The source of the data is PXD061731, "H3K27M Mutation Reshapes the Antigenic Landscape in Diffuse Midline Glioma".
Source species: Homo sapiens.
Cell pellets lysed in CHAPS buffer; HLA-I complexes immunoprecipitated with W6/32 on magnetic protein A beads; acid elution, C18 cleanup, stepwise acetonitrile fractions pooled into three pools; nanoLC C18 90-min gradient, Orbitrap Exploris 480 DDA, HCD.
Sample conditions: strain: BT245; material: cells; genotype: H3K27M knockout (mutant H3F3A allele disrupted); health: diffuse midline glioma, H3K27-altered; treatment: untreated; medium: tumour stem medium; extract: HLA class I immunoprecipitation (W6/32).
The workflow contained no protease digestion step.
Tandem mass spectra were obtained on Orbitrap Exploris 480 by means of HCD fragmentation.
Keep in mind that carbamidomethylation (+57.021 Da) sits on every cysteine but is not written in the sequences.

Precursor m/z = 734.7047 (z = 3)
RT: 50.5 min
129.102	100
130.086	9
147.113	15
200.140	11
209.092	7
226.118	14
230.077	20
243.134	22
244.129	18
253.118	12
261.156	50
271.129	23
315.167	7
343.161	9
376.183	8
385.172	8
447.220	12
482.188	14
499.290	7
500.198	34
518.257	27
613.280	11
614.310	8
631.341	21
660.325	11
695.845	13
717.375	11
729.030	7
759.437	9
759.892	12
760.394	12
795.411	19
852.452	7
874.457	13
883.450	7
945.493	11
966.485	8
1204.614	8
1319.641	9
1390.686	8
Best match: ETLPGWKADTTGARRWEDL [90%]
PTMs: none | Precursor mass error: +2.6 ppm | Explained intensity: 19% | Bonds covered: 6 of 18 | Protein: Adenylosuccinate synthetase isozyme 1 (ADSS1, Q8N142) | Protein positions: 404-422 | Order not fixed by the main ion series: E1-W6, T10-G12, R14-L19
Ion assignments:
795.411 b7-NH3
695.845 y12^2
874.457 y6
760.394 y13^2+i
759.892 y13^2
945.493 y7
660.325 y11^2
1319.641 y11
1204.614 y10
1390.686 y12
729.030 parent-NH3^3